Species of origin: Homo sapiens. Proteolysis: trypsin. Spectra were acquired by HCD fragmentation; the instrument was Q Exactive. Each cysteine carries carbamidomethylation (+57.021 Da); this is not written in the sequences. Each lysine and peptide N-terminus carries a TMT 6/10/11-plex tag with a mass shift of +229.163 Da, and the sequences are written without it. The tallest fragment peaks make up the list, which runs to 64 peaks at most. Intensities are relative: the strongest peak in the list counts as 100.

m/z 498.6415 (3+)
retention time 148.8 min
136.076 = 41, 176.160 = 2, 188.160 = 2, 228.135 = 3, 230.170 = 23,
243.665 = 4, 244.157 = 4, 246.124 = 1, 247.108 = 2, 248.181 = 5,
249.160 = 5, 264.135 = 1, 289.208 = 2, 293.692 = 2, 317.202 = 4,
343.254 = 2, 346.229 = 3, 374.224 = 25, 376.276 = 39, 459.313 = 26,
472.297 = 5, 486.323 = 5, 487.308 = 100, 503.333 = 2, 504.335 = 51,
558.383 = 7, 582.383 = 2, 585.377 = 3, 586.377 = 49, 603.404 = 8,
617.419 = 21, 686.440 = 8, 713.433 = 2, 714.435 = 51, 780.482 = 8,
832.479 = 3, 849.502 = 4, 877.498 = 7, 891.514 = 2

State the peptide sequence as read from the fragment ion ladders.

With m/z 498.6415 and charge 3+, the precursor has a neutral mass of 1492.903 Da.

y series, read from the C-terminus, beginning at water plus a proton (19.018):
y1 376.276: +357.258 = K(+229.16)
y2 504.335: +128.059 = Q
y3 617.419: +113.084 = L/I
y4 780.482: +163.063 = Y
From the last y ion to the whole peptide (MH+): 713.43 = a stretch that the mass alone does not identify

b-ion series, N-terminus onward, starting at 1.007 (a proton):
b1 317.202: +316.195 = S with the terminal +229.16
b2 374.224: +57.022 = G
b3 487.308: +113.084 = L/I
b4 586.377: +99.069 = V
b5 714.435: +128.058 = Q
b6 877.498: +163.063 = Y
From the last b ion to the whole peptide (MH+ - H2O): 598.40 = a stretch that the mass alone does not identify

Matched to SGIVQYLQK, 1492.902 Da calc. These steps cannot tell L from I.

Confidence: 99%
Fragment matches: 136.076 is Y immonium, 228.135 is internal-VQ, 230.170 is intact tag, 244.157 is y2-17^2+, 289.208 is a1, 317.202 is b1, 346.229 is a2, 374.224 is b2, 376.276 is y1, 459.313 is a3, 486.323 is y2-18, 487.308 is b3, 504.335 is y2, 558.383 is a4, 586.377 is b4, 617.419 is y3, 686.440 is a5, 714.435 is b5, 780.482 is y4, 849.502 is a6, 877.498 is b6, 891.514 is y5-17